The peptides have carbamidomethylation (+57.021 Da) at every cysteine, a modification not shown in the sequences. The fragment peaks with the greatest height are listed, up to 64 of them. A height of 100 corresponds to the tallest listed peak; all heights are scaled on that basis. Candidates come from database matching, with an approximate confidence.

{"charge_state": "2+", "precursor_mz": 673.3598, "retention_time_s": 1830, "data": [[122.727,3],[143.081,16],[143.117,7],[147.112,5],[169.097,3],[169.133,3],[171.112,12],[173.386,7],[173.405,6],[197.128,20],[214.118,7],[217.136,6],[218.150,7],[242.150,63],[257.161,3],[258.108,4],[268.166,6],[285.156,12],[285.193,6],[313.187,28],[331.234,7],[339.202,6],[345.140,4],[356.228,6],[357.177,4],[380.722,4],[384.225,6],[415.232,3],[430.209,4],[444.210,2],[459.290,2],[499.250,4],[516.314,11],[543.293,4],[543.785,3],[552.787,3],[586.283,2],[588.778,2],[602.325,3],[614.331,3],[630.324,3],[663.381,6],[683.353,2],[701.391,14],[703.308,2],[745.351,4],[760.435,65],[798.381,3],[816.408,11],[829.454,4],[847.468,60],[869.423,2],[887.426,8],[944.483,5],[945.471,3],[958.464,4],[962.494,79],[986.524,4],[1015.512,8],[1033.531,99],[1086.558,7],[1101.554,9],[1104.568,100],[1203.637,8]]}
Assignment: AAVAADSPFGQLAK [very strong, 99%]
Modifications: none | Calculated mass: 1344.7038 Da | Error: +1.0 ppm | Bond coverage: 12 of 13 | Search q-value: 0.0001 | Protein's organism: Ferrimicrobium acidiphilum | Measured neutral mass: 1344.705 Da | Order not fixed by the main ion series: none
Marked peaks: 143.08 is b2 | 143.12 is internal AV-28 | 147.11 is y1 | 171.11 is internal AV | 218.15 is y2 | 242.15 is b3 | 258.11 is internal AAD | 285.19 is a4 | 313.19 is b4 | 331.23 is y3 | 345.14 is internal AADS | 356.23 is a5 | 357.18 is internal VAAD | 380.72 is y7^2+ | 384.23 is b5 | 415.23 is y8-18^2+ | 430.21 is internal PFGQ | 459.29 is y4 | 499.25 is b6 | 516.31 is y5 | 543.29 is internal PFGQL | 543.79 is y11-18^2+ | 552.79 is y11^2+ | 586.28 is b7 | 602.33 is y12^2+ | 614.33 is internal PFGQLA | 663.38 is y6 | 760.44 is y7 | 829.45 is y8-18 | 847.47 is y8 | 869.42 is b10-18 | 887.43 is b10 | 944.48 is y9-18 | 945.47 is y9-17 | 962.49 is y9 | 1015.51 is y10-18 | 1033.53 is y10 | 1086.56 is y11-18 | 1104.57 is y11 | 1203.64 is y12

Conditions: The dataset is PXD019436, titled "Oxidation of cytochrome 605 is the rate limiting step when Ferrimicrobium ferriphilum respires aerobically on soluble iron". The sample is from Ferrimicrobium acidiphilum DSM 19497. Sample conditions: run type: fraction series; strain: DSM 19497; material: cells; fraction: basic reverse phase fraction 09. Digestion enzyme: trypsin. Measured on Orbitrap Fusion (HCD).